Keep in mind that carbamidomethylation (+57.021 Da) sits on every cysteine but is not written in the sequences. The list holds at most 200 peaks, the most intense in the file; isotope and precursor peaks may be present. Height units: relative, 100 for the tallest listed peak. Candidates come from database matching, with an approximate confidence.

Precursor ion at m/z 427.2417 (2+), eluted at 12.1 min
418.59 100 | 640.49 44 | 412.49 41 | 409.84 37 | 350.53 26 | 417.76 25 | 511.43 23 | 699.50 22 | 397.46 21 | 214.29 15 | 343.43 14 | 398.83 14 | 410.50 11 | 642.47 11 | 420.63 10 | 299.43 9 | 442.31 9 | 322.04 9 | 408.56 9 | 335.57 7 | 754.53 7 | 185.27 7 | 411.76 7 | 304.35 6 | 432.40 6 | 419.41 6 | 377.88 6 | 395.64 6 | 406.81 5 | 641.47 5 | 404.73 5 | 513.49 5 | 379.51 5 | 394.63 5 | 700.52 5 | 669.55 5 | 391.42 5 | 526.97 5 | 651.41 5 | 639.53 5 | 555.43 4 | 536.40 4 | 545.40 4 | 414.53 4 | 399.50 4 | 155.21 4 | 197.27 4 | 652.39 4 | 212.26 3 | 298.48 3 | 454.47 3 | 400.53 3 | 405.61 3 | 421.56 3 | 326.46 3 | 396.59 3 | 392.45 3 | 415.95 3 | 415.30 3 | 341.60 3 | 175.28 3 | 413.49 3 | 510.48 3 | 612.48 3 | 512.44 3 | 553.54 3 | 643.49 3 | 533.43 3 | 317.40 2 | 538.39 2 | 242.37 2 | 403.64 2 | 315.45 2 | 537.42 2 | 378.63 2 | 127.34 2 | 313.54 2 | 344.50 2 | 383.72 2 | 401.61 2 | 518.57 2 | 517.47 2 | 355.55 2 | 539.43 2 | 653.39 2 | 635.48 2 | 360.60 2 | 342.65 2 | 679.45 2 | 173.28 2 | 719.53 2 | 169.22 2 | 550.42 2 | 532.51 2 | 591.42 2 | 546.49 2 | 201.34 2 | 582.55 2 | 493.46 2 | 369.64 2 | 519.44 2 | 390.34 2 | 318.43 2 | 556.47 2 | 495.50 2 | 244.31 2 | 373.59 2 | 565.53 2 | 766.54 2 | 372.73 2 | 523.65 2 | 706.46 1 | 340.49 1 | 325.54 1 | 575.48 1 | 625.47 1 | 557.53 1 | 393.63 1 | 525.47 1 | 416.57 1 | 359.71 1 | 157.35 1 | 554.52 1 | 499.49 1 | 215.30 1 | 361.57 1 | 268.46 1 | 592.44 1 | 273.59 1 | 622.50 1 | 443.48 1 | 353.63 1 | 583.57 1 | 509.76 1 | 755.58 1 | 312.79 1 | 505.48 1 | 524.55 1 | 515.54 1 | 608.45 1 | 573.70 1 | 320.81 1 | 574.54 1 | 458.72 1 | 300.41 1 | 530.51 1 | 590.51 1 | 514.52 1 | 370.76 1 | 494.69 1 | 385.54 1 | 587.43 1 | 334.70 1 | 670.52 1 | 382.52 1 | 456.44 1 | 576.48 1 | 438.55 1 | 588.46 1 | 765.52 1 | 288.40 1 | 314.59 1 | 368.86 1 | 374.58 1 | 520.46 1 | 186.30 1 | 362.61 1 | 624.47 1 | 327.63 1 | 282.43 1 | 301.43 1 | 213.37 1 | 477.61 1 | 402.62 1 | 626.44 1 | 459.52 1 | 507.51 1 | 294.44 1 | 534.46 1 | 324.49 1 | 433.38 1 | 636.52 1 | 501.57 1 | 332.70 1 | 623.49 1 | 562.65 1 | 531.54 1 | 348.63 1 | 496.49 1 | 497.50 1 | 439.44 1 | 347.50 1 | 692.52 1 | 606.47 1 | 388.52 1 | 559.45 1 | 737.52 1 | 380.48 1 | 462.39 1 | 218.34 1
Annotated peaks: 185.27 [y1], 299.43 [y2], 412.49 [y3], 511.43 [y4], 640.49 [y5], 754.53 [y6], 214.29 [b2], 343.43 [b3], 442.31 [b4], 555.43 [b5], 669.55 [b6], 197.27 [b2-NH3], 538.39 [b5-NH3], 418.59 [precursor-H2O++], 413.49 [y3 iso1], 443.48 [b4 iso1], 512.44 [y4 iso1], 556.47 [b5 iso1], 670.52 [b6 iso1], 755.58 [y6 iso1]
Best match: VNEVLNR[Label:13C(6)15N(4)] (high)
PTMs: a heavy SILAC label on R7
Calculated mass: 852.4693 Da
Precursor mass error: -0.5 ppm
Explained intensity: 35%
From protein: GTP-binding protein 4 (GTPBP4, Q9BZE4)
Residues: 353-359
Stretches of unproven order: none

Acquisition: The sample under study is from Homo sapiens. Proteins were proteolysed with trypsin. Tandem mass spectra were obtained on LTQ Orbitrap Velos by means of CID fragmentation. Low-resolution MS/MS; allow 0.5 m/z on fragment masses.